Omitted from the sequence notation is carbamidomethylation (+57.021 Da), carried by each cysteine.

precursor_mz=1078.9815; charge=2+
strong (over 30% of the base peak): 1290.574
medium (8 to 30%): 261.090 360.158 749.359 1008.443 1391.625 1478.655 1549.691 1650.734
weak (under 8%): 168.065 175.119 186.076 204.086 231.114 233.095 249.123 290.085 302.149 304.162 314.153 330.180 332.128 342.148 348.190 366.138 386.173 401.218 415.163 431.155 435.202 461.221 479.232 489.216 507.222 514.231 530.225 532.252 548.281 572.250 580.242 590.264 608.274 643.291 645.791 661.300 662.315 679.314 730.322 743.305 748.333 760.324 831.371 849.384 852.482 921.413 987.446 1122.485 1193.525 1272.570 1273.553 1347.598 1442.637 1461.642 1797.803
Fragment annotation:
ion	m/z
y1+	175.119
y2+	304.162
y3+	435.202
y4+	548.281
y6+	749.359
y8+	921.413
y9+	1008.443
y10+	1122.485
y11+	1193.525
y12+	1290.574
y12++	645.791
y13+	1391.625
y14+	1478.655
y15+	1549.691
y16+	1650.734
y17+	1797.803
b2+	261.090
b3+	360.158
b4+	507.222
b5+	608.274
b6+	679.314
y12-H2O+	1272.570
y12-NH3+	1273.553
y14-NH3+	1461.642
b3-H2O+	342.148
b4-H2O+	489.216
b5-H2O+	590.264
b6-H2O+	661.300
b7-H2O+	748.333
b8-H2O+	849.384
a2+	233.095
a4+	479.232
int MV	231.114
int FT	249.123
int VFT-H2O	330.180
int VFT	348.190
Sequence: EMVFTASTPANSGDSNIMER
P(correct): 99%
PTMs: none; Mass error: -1.4 ppm; Bonds covered: 16 of 19; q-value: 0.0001; Taxon: Giardia intestinalis; Observed mass: 2155.948 Da; Order taken from the database: E1-M2, G13-D14, S15-N16

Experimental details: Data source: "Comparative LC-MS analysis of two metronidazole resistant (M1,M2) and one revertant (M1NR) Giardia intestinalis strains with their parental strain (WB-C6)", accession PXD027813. Sample: Giardia lamblia ATCC 50803. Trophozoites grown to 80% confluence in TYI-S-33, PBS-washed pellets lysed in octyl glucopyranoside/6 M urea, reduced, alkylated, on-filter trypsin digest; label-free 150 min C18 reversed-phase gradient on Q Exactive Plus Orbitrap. Recorded for this sample: material: trophozoite cells; medium: TYI-S-33; strain: WB-C6; genotype: parental, metronidazole sensitive. The peptides come from proteins digested with trypsin. Instrument used: Q Exactive Plus. Fragmentation used: HCD.